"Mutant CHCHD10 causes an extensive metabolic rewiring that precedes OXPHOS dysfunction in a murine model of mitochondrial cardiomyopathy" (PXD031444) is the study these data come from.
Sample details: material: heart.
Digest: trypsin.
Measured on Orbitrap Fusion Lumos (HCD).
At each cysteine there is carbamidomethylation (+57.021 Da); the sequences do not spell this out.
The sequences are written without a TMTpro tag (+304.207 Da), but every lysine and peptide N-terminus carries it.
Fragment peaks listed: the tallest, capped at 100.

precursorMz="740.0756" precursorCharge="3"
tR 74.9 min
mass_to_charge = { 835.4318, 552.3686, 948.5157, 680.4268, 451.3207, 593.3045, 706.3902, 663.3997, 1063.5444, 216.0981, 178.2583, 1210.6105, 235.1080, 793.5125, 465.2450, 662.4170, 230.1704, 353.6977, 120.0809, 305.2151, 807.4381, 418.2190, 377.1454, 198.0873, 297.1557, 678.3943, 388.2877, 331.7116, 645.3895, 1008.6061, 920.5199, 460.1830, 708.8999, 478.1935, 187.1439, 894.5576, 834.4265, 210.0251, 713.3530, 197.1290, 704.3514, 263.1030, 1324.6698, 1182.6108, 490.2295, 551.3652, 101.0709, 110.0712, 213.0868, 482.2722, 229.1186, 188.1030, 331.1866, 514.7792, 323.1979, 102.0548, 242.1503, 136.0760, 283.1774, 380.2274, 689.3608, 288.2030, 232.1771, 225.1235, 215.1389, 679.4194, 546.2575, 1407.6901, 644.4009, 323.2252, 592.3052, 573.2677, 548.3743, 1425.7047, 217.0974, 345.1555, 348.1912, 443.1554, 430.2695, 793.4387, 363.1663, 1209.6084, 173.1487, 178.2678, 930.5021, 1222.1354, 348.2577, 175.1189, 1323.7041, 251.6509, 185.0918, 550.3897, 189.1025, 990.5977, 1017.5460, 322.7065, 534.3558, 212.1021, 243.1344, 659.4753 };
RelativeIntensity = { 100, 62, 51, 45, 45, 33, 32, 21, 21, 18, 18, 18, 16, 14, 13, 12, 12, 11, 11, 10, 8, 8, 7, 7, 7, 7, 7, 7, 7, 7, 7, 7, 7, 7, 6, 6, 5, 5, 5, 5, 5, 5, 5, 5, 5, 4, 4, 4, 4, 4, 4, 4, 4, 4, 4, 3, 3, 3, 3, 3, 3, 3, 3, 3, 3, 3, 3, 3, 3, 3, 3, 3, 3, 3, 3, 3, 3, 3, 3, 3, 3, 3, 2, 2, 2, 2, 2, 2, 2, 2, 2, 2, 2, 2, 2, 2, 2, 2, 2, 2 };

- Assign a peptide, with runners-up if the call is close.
  CQLEIN[Deamidated]FNTLQTK (99%)

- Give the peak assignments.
  451.3207  y1
552.3686  y2
680.4268  y3
793.5125  y4
894.5576  y5
1008.6061  y6
465.2450  b1
593.3045  b2
706.3902  b3
835.4318  b4
948.5157  b5
1063.5444  b6
1210.6105  b7
1425.7047  b9
534.3558  y2-18
662.4170  y3-18
663.3997  y3-17
331.7116  y3-18^2
990.5977  y6-18
689.3608  b3-17
930.5021  b5-18
1407.6901  b9-18
678.3943  a3
807.4381  a4
920.5199  a5
1182.6108  a7
187.1439  int TL-28
188.1030  int NT-28
197.1290  int TL-18
198.0873  int NT-18
215.1389  int TL
216.0981  int NT
225.1235  int LE-18
229.1186  int IN[Deamidated]
235.1080  int N[Deamidated]F-28
242.1503  int QL
243.1344  int LE
263.1030  int N[Deamidated]F
345.1555  int FNT-18
363.1663  int FNT
377.1454  int N[Deamidated]FN
478.1935  int N[Deamidated]FNT
490.2295  int IN[Deamidated]FN
101.0709  immonium Q
102.0548  immonium E
120.0809  immonium F
305.2151  tag ion

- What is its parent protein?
  Alpha-actinin-1 (Actn1, Q7TPR4), residues 332 to 344; the same sequence is also encoded elsewhere (other genes: 3).

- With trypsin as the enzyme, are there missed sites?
  No missed sites.